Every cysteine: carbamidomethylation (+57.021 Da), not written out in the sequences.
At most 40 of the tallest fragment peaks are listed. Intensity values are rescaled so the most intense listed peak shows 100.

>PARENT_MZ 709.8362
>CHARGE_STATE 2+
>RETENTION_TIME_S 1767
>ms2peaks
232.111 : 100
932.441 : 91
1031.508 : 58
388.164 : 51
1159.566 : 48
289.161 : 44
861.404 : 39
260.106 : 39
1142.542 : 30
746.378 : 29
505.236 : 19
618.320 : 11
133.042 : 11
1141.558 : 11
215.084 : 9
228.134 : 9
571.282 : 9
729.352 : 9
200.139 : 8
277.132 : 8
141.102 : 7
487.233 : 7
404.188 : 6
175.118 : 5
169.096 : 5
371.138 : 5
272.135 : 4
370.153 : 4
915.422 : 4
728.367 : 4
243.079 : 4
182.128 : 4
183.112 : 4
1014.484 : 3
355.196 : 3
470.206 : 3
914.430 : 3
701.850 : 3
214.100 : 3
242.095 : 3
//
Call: CVQVADQLTDNR - 99%
Formula: C56H95N19O22S; Error: -2.9 ppm; Share of listed intensity explained: 93%; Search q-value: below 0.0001; Species: Flavobacterium johnsoniae; Order not fixed by the main ion series: C1-V2
Fragment assignments:
ion	m/z
y1	175.118
y2	289.161
y3	404.188
y4	505.236
y5	618.320
y6	746.378
y7	861.404
y8	932.441
y9	1031.508
y10	1159.566
b2	260.106
b3	388.164
b4	487.233
b8	914.430
y2-NH3	272.135
y6-H2O	728.367
y6-NH3	729.352
y8-NH3	915.422
y9-NH3	1014.484
y10-H2O	1141.558
y10-NH3	1142.542
y10-H2O^2	571.282
b2-H2O	242.095
b3-H2O	370.153
b3-NH3	371.138
b4-NH3	470.206
a1	133.042
a2	232.111
internal VQ-CO	200.139
internal VQ	228.134

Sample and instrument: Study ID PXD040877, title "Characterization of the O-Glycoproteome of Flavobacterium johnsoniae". The sample derives from Flavobacterium johnsoniae UW101. Recorded for this sample: strain: UW101; extract: SDS-PAGE gel bands, trypsin digest. Proteins were proteolysed with trypsin. MS instrument: Orbitrap Fusion Lumos.